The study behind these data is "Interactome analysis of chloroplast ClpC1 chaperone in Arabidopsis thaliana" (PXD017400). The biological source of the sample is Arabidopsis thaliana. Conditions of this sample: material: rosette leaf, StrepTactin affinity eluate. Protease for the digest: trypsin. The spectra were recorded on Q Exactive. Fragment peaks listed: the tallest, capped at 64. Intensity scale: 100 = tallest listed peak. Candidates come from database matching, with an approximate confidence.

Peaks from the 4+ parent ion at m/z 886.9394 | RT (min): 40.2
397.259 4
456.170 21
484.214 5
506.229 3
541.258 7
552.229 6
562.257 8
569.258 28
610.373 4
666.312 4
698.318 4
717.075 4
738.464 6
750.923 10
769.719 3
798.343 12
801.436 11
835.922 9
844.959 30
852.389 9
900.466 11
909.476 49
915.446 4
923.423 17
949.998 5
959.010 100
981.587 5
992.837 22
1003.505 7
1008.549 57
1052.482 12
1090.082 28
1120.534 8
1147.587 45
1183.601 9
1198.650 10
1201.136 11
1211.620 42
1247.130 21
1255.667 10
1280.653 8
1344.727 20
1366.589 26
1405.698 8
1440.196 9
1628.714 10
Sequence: NPEDIPWAEAGADYVVESTGVFTDKDKAAAHLK
Est. probability: 0.99
Alternatives: none close
Elemental formula: C158H238N40O53 | Calculated mass: 3543.7158 Da | Precursor error: +3.6 ppm | Explained intensity: 82% | Measured neutral mass: 3543.728 Da | Residues whose order the peaks leave open: N1-D4, G11-A12, G20-V21, F22-D24, K25-D26, H31-K33
Annotation: y3 = 397.259, b4 = 456.170, b5-NH3 = 552.229, b5 = 569.258, y6 = 610.373, b6 = 666.312, y7 = 738.464, y14^2 = 750.923, y15^2 = 801.436, y16^2 = 844.959, b7 = 852.389, y17-H2O^2 = 900.466, y17^2 = 909.476, b8 = 923.423, y18-H2O^2 = 949.998, y18^2 = 959.010, y9 = 981.587, y28^3 = 992.837, y19^2 = 1008.549, b9 = 1052.482, y20^2 = 1090.082, y21^2 = 1147.587, y23^2 = 1211.620, y24^2 = 1247.130, y12 = 1344.727, b13 = 1366.589, y27^2 = 1440.196, b15 = 1628.714